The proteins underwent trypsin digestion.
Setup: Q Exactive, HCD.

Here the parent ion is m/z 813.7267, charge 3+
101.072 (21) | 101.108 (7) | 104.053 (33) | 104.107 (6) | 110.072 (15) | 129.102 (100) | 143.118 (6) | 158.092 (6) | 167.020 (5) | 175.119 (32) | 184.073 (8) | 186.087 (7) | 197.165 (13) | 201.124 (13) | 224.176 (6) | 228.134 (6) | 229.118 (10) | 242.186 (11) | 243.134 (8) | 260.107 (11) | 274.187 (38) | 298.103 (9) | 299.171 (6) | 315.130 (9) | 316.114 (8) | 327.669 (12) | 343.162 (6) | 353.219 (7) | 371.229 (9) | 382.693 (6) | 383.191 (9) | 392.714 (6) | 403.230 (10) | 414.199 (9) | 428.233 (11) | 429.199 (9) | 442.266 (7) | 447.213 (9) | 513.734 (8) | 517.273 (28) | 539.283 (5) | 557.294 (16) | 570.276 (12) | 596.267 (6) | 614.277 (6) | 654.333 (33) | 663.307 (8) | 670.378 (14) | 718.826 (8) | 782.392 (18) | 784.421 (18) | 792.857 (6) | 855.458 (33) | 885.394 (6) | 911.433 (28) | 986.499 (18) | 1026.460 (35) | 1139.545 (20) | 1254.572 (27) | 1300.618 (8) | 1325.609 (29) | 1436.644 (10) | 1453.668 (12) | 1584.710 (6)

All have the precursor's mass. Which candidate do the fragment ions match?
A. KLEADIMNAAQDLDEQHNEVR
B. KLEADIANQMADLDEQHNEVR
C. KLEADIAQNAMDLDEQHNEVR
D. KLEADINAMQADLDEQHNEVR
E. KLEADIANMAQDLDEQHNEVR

D.

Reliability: 99%
What each peak is:
* 175.119 = y1
* 274.187 = y2
* 403.230 = y3
* 517.273 = y4
* 654.333 = y5
* 327.669 = y5++
* 782.392 = y6
* 911.433 = y7
* 1026.460 = y8
* 513.734 = y8++
* 1139.545 = y9
* 570.276 = y9++
* 1254.572 = y10
* 1325.609 = y11
* 663.307 = y11++
* 1453.668 = y12
* 1584.710 = y13
* 792.857 = y13++
* 885.394 = y15++
* 242.186 = b2
* 371.229 = b3
* 442.266 = b4
* 557.294 = b5
* 670.378 = b6
* 784.421 = b7
* 392.714 = b7++
* 855.458 = b8
* 428.233 = b8++
* 986.499 = b9
* 1300.618 = b12
* 158.092 = y1-NH3
* 382.693 = y6-H2O++
* 447.213 = y7-H2O++
* 1436.644 = y12-NH3
* 718.826 = y12-NH3++
* 224.176 = b2-H2O
* 353.219 = b3-H2O
* 539.283 = b5-H2O
* 101.108 = a1
* 186.087 = NA internal
* 201.124 = DI-CO internal
* 228.134 = IN internal
* 229.118 = DI internal
* 243.134 = LE internal
* 260.107 = MQ internal
* 298.103 = EAD-H2O internal
* 299.171 = INA internal
* 315.130 = QAD internal
* 316.114 = EAD internal
* 343.162 = DIN internal
* 414.199 = ADIN internal
* 429.199 = LEAD internal
* 101.072 = immonium Q
* 104.053 = immonium M
* 110.072 = immonium H